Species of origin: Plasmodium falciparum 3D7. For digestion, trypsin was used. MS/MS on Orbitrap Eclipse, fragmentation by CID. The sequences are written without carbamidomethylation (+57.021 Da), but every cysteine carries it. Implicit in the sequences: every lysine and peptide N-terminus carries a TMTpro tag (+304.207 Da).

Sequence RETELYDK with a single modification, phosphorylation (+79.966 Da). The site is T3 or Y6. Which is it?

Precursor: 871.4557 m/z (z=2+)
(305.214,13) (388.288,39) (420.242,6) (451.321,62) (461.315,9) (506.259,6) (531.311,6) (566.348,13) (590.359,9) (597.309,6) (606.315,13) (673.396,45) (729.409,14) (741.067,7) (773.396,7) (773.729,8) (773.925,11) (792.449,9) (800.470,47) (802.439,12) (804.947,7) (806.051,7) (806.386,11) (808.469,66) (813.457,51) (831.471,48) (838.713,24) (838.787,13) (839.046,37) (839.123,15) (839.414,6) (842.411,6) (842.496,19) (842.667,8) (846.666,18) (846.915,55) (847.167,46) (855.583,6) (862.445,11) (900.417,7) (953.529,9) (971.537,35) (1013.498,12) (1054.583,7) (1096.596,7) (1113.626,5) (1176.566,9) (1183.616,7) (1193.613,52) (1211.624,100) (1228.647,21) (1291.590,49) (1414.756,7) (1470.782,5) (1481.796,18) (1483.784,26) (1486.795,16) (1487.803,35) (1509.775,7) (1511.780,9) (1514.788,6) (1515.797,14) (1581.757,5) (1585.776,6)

y3 at 729.409, y4 at 842.496 and y5 at 971.537: consistent with T3, not with Y6. Result: site T3, RET(+79.97)ELYDK.

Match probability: 99%
Ions assigned: cleaved tag (305.214) | y1 (451.321) | b1 (461.315) | y2 (566.348) | b2 (590.359) | b7-H3PO4++ (597.309) | b3-H3PO4 (673.396) | y3 (729.409) | b4-H3PO4 (802.439) | y4 (842.496) | precursor-H2O++ (862.445) | b4 (900.417) | y5-H2O (953.529) | y5 (971.537) | b5 (1013.498) | y6-H3PO4 (1054.583) | b6 (1176.566) | y7-H3PO4 (1183.616) | b7-H3PO4 (1193.613) | b7 (1291.590)